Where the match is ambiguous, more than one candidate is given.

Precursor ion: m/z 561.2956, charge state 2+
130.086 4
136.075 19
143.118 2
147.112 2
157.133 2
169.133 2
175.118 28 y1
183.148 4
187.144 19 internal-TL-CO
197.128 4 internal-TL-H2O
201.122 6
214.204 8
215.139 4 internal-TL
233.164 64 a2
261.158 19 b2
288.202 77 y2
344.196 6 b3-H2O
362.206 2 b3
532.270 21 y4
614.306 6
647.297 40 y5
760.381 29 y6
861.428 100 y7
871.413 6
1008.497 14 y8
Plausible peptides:
1. LFTLDEDLR (secure, 99%)
Modified residues: none
Precursor error: +0.2 ppm
Bonds covered: 7 of 8
Observed mass: 1120.577 Da

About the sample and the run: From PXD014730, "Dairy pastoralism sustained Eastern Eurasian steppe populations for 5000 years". Sample conditions: organism: Homo sapiens (ancient); material: dental calculus; extract: demineralized, SP3 protein extraction. Digestion enzyme: trypsin. Instrument for these spectra: Q Exactive.